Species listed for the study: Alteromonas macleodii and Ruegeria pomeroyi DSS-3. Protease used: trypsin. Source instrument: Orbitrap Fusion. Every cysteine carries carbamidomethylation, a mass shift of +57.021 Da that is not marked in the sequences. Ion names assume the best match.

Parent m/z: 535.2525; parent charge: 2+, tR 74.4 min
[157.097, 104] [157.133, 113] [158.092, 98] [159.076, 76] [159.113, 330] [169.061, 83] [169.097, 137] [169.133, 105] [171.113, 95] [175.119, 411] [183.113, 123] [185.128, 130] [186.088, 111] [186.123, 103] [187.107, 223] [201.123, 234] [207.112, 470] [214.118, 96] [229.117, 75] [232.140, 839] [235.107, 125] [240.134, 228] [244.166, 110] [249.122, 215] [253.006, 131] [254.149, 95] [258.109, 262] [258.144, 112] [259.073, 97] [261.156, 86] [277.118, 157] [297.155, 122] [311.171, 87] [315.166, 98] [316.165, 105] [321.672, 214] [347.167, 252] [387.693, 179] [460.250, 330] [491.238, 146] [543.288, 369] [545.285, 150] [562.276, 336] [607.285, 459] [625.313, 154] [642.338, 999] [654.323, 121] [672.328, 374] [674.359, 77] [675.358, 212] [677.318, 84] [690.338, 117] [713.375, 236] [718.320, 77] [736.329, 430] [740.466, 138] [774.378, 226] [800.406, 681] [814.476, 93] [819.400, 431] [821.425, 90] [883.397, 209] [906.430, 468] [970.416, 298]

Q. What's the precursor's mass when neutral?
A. Taking the proton mass 1.00728 off the m/z and then multiplying by 2 gives 1068.490 Da.

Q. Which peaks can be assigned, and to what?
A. 175.119 [y1 +R], 232.140 [y2 +G], 347.167 [y3 +D], 460.250 [y4 +L], 607.285 [y5 +M(ox)], 736.329 [y6 +E], 883.397 [y7 +F], 187.107 [b2 +VS], 158.092 [y1-NH3], 543.288 [y5-CH4SO], 672.328 [y6-CH4SO], 718.320 [y6-H2O], 819.400 [y7-CH4SO], 906.430 [y8-CH4SO], 169.097 [b2-H2O], 316.165 [b3-H2O], 159.113 [a2]

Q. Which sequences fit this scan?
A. VSFEM(ox)LDGR (confidence 99%)
Likely also present: VGISAPPCLR, charge 2, m/z 535.29; its peaks: 157.097 [b2], 545.285 [y4], 642.338 [y5], 713.375 [y6], 800.406 [y7]